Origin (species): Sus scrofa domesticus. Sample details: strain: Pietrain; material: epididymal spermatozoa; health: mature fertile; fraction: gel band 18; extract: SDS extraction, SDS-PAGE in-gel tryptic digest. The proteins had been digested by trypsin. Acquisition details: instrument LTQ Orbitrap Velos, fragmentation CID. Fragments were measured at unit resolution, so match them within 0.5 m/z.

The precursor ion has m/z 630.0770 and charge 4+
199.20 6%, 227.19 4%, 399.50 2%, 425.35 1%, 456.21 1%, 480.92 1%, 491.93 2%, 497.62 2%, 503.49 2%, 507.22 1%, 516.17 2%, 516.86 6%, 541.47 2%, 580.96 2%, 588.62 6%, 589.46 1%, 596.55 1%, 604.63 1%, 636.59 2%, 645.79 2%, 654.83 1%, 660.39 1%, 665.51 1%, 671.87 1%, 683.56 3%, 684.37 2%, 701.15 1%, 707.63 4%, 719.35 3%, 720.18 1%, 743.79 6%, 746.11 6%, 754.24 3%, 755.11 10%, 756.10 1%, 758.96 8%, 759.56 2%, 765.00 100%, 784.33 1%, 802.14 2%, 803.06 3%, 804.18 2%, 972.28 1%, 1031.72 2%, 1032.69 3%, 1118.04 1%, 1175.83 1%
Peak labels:
mz,ion
588.62,y(10)^2+
645.79,y(11)^2+ +N
503.49,y(13)^3+ +AM(+15.99)
683.56,y(18)^3+
227.19,b(2) +LI
199.20,a(2)
Matches:
- LIGDAAKNQVAM(+15.99)NPQNTVFDAKR - 99%
Mods: oxidation on M12
Molecular formula: C107H177N33O35S
Error: -0.7 ppm
Share of listed intensity explained: 11%
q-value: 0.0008
Protein's organism: Sus scrofa
Observed mass: 2516.279 Da